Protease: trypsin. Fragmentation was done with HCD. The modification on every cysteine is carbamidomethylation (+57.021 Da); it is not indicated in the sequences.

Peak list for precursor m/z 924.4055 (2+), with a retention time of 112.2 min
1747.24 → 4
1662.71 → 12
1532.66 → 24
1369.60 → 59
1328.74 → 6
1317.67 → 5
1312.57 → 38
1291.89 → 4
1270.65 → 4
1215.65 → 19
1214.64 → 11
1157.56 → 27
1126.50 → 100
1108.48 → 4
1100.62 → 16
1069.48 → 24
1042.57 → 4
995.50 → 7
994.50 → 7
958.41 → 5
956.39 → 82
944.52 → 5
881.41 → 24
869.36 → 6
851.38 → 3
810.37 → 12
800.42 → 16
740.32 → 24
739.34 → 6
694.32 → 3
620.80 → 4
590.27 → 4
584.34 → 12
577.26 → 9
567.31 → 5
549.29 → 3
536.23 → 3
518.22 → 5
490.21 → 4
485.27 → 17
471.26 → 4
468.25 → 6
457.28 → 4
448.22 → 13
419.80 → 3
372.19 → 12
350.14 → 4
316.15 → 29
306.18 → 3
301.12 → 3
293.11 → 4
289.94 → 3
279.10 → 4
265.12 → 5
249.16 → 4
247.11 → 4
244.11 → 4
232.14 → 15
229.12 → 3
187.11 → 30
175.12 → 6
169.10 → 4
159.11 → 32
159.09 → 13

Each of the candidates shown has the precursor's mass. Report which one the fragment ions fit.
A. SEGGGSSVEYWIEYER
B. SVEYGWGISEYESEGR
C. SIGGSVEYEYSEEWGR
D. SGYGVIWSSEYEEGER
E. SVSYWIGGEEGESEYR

Option B: SVEYGWGISEYESEGR.

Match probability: 99%
Explained peaks: y1 175.12 | y2 232.14 | y4 448.22 | y5 577.26 | y6 740.32 | y7 869.36 | y8 956.39 | y9 1069.48 | y10 1126.50 | y11 1312.57 | y12 1369.60 | y13 1532.66 | b2 187.11 | b3 316.15 | b5 536.23 | b2-H2O 169.10 | a2 159.11 | internal VE 229.12 | internal GW 244.11 | internal EY-CO 265.12 | internal EY 293.11 | internal EYG 350.14 | imm(W) 159.09